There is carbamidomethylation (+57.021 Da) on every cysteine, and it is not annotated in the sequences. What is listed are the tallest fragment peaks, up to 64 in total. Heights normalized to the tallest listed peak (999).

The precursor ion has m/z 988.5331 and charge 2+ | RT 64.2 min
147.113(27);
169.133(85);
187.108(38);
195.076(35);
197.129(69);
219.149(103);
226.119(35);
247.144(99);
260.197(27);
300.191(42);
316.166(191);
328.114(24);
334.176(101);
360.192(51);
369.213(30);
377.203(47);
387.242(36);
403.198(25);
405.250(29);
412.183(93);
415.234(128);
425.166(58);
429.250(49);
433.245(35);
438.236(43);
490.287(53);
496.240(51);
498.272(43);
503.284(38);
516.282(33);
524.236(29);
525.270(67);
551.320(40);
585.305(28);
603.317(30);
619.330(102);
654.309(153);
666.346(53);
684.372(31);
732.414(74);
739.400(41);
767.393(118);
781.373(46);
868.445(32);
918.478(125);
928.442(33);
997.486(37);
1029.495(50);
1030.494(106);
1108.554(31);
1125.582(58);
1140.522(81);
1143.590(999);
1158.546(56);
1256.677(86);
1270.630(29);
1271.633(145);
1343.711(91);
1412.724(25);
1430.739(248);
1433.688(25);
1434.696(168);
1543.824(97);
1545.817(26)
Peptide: FVSVISSLPQGEIEITEK (0.99)
Modified residues: none
Share of listed intensity explained: 62%
Bond coverage: 13 of 17
Protein match: Beta sliding clamp (dnaN, A0A0B7GV75)
Location: 74-91
Observed mass: 1975.052 Da
Residues whose order the peaks leave open: F1-V2, P9-Q10, G11-E12, T16-E17
Peak identities:
147.113  y(1)
187.108  internal VS
219.149  a(2)
226.119  internal PQ
247.144  b(2)
300.191  internal SVI
316.166  b(3)-18
334.176  b(3)
377.203  y(3)
405.250  a(4)
412.183  internal PQGE
415.234  b(4)-18
433.245  b(4)
490.287  y(4)
525.270  internal PQGEI
619.330  y(5)
654.309  internal PQGEIE
732.414  y(6)
918.478  y(8)
1125.582  y(10)-18
1143.590  y(10)
1256.677  y(11)
1343.711  y(12)
1412.724  y(13)-18
1430.739  y(13)
1543.824  y(14)
Looks chimeric with: ETDPVYLQTFDYNELK (2+), giving y(2) 260.197, y(4) 503.284, y(5) 666.346, y(6) 781.373, y(7) 928.442, y(8) 1029.495, y(10) 1270.630, y(11) 1433.688

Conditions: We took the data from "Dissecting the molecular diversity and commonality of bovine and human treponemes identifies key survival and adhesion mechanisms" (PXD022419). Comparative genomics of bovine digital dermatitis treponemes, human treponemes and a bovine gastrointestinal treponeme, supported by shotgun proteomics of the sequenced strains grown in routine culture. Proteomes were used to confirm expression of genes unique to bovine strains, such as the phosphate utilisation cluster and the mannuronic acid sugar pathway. Sample conditions: organism: Treponema phagedenis; material: cell pellet. Proteolysis was carried out with trypsin. The mass spectrometer was Q Exactive.